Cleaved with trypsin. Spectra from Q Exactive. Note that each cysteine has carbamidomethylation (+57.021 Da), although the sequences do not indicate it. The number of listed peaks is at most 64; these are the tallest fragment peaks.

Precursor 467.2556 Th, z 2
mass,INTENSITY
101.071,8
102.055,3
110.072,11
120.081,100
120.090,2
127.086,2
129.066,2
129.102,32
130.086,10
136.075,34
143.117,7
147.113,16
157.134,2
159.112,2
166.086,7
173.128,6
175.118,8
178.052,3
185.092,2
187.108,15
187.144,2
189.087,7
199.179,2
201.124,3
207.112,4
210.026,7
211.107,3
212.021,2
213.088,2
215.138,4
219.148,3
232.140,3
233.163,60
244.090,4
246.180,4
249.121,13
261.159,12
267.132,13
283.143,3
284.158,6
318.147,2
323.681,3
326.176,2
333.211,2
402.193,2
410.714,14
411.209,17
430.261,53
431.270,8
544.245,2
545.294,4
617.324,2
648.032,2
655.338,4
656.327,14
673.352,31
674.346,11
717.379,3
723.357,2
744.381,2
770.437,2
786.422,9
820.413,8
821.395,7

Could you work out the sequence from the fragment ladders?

Precursor neutral mass is 932.497 Da (m/z 467.2556, charge state 2+).

y series, read from the C-terminus, beginning at water plus a proton (19.018):
y1 147.113: +128.095 = K
y2 246.180: +99.067 = V
y3 333.211: +87.031 = S
y4 430.261: +97.050 = P
y5 545.294: +115.033 = D
y6 673.352: +128.058 = Q
y7 786.422: +113.070 = L/I
From the last y ion to the intact peptide (MH+): 147.08 = F

FLQDPSVK is the matched peptide, and its calculated mass is 932.497 Da. The steps do not tell L from I, so the letters chosen there are not shown by the ladders.

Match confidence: 99%
Identified fragments: 101.071 -> Q immonium, 120.081 -> F immonium, 129.102 -> y1-H2O, 130.086 -> y1-NH3, 147.113 -> y1, 159.112 -> internal SV-CO, 185.092 -> internal PS, 187.108 -> internal SV, 213.088 -> internal DP, 233.163 -> a2, 244.090 -> internal QD, 246.180 -> y2, 261.159 -> b2, 284.158 -> internal PSV, 333.211 -> y3, 430.261 -> y4, 545.294 -> y5, 655.338 -> y6-H2O, 656.327 -> y6-NH3, 673.352 -> y6, 786.422 -> y7